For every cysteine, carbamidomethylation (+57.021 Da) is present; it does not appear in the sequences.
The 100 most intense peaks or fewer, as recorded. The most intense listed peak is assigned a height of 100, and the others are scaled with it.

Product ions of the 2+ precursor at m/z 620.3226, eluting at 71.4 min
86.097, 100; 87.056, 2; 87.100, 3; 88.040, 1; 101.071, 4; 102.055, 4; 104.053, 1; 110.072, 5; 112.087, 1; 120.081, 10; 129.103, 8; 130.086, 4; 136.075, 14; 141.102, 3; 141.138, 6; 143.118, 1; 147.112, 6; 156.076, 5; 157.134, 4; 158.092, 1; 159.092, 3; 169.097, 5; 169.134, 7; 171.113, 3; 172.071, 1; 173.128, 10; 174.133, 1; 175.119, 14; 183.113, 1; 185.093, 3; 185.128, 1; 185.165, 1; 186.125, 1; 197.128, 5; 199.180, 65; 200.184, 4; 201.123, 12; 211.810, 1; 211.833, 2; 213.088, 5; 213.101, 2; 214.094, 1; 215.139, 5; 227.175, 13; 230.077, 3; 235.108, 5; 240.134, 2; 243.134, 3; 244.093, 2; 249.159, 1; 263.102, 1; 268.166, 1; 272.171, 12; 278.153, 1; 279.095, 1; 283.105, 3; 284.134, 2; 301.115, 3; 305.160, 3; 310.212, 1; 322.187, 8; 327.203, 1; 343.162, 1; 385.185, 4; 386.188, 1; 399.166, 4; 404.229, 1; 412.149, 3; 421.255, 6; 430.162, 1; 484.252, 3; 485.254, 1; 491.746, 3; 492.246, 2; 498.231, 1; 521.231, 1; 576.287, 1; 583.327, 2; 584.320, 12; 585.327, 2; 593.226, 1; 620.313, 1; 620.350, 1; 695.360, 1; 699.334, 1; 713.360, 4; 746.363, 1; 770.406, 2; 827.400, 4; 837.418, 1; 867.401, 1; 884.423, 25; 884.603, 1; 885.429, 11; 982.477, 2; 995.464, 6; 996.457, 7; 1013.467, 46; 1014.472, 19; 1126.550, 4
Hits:
1. LLEGNEYVFR (confidence 0.99)
Modified residues: none
Theoretical neutral mass: 1238.6295 Da
Backbone bonds with an ion: 9 of 9
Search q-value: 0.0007
Order taken from the database: none
Peak labels: 86.097: immonium L/I, 87.056: immonium N, 87.100: immonium L/I 13C, 102.055: immonium E, 112.087: immonium R-NH3, 120.081: immonium F, 136.075: immonium Y, 158.092: y1-NH3, 172.071: GN internal, 175.119: y1, 199.180: a2, 200.184: a2 13C, 215.139: LE-CO internal, 227.175: b2, 243.134: LE internal, 244.093: NE internal, 283.105: EGN-H2O internal, 301.115: EGN internal, 305.160: y2-NH3, 322.187: y2, 404.229: y3-NH3, 421.255: y3, 430.162: EGNE internal, 498.231: y8-H2O^2+, 584.320: y4, 585.327: y4 13C, 620.313: parent^2+, 713.360: y5, 827.400: y6, 867.401: y7-NH3, 884.423: y7, 885.429: y7 13C, 995.464: y8-H2O, 996.457: y8-H2O 13C, 1013.467: y8, 1014.472: y8 13C, 1126.550: y9

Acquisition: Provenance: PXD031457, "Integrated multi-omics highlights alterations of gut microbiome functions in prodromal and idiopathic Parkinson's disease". Peptides were produced with trypsin as the protease. Spectrometer: Q Exactive HF.